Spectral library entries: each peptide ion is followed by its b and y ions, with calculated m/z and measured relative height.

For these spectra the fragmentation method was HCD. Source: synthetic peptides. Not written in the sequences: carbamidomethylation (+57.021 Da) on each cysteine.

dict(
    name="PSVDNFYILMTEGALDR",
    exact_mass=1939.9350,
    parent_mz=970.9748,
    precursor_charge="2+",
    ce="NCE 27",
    peak_mz=[175.119,185.092,284.160,399.187,513.230,531.289,660.299,761.379,823.362,892.419,936.446,1005.503,1049.530,1118.587,1180.571,1281.651,1428.719,1542.762,1657.789],
    rel=[19,14,7,36,15,16,24,36,6,49,19,100,6,71,6,92,25,22,19],
    ann=["y1","b2","b3","b4","b5","y5","b6","y7","b7","y8","b8","y9","b9","y10","b10","y11","y12","y13","y14"]
)

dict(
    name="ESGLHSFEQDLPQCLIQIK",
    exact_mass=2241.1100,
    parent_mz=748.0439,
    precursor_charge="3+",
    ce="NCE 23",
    peak_mz=[147.113,217.082,260.197,388.255,500.286,508.228,556.828,565.741,614.424,622.283,670.810,678.371,734.839,774.454,814.854,871.396,887.389,902.513,927.938,985.014,991.967,999.566,1048.510,1130.475,1243.559],
    rel=[8,1,6,8,100,2,8,33,4,19,2,1,2,8,3,6,2,6,5,1,6,66,3,17,29],
    ann=["y1","b2","y2","y3","y8++","b9++","y9++","b10++","y5","b11++","b12++","y11++","b13++","y6","b14++","b15++","b8","y7","b16++","y16++","b17++","y8","b18++","b10","b11"]
)

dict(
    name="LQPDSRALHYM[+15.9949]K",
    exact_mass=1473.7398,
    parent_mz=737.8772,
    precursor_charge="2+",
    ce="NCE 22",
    peak_mz=[242.150,294.148,457.212,594.270,617.306,664.824,881.484,1018.543,1021.525,1233.604],
    rel=[35,8,10,11,100,23,13,12,10,46],
    ann=["b2","y2","y3","y4","y10++","b11++","b8","b9","y8","y10"]
)

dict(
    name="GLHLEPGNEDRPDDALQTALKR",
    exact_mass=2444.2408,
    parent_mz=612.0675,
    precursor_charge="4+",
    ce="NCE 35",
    peak_mz=[171.113,175.119,294.695,303.214,308.172,339.201,358.724,416.298,421.256,474.233,487.335,550.298,588.383,632.657,716.441,773.350,808.869,818.416,865.411,899.956,929.440,948.482],
    rel=[44,58,16,10,87,6,8,29,30,5,53,60,100,40,53,44,61,9,22,10,9,24],
    ann=["b2","y1","y5++","y2","b3","y9+++","y6++","y3","b4","b9++","y4","b5","y5","y17+++","y6","b14++","b15++","b8","b16++","y16++","b17++","y17++"]
)

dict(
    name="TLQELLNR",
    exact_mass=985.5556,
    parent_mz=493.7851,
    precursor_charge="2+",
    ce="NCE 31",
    peak_mz=[175.119,215.139,258.169,289.162,343.198,386.719,402.246,443.261,515.330,644.373,772.431,885.515],
    rel=[16,43,3,22,8,9,73,3,31,57,100,3],
    ann=["y1","b2","y4++","y2","b3","y6++","y3","y7++","y4","y5","y6","y7"]
)

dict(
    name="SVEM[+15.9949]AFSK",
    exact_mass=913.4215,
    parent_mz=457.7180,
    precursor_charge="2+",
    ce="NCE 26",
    peak_mz=[147.113,187.108,234.145,300.147,316.150,364.668,381.213,414.202,452.250,463.186,534.223,599.286,681.291,728.328,768.323,827.397],
    rel=[4,34,13,1,3,5,9,6,13,1,1,17,1,100,1,2],
    ann=["y1","b2","y2","y5++","b3","y6++","y3","y7++","y4","b4","b5","y5","b6","y6","b7","y7"]
)

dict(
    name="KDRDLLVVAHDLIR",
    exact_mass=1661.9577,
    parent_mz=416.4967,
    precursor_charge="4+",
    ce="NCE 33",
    peak_mz=[175.119,200.619,244.129,258.132,288.203,314.674,327.190,345.882,362.709,371.216,383.224,400.230,401.287,412.243,420.751,421.567,459.261,461.777,470.285,473.953,505.803,512.295,515.257,516.314,518.319,574.333,574.861,628.341,631.846,653.373,724.410,741.425,823.478,840.494,922.547,939.562],
    rel=[36,1,1,9,16,5,86,1,63,10,2,1,47,100,16,3,1,27,6,5,2,28,5,75,7,1,1,3,1,25,41,4,20,5,5,1],
    ann=["y1","b3++","b2","b4++","y2","b5++","y5++","y9+++","y6++","b6++","b10+++","b3","y3","y7++","b7++","b11+++","b12+++","y8++","b8++","y12+++","b9++","y13+++","b4","y4","y9++","b10++","y10++","b5","b11++","y5","y6","b6","y7","b7","y8","b8"]
)

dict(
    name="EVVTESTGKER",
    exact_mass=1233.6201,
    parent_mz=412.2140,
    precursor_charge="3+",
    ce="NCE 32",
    peak_mz=[175.119,229.118,245.143,295.666,304.162,339.182,403.704,432.257,454.228,489.278,503.762,590.326,677.358,806.400,907.448],
    rel=[17,6,2,7,8,26,17,5,57,33,10,28,100,37,21],
    ann=["y1","b2","y4++","y5++","y2","y6++","y7++","y3","y8++","y4","y9++","y5","y6","y7","y8"]
)

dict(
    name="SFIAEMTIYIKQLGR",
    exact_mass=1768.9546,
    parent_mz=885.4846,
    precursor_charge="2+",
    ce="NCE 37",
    peak_mz=[175.119,232.140,235.108,345.224,348.192,419.229,473.283,546.332,548.271,601.378,711.892,714.462,877.525,990.609,1091.657,1222.698,1351.740,1422.777,1535.861],
    rel=[27,10,100,12,52,21,22,4,5,43,5,36,94,55,79,66,38,54,3],
    ann=["y1","y2","b2","y3","b3","b4","y4","y9++","b5","y5","y12++","y6","y7","y8","y9","y10","y11","y12","y13"]
)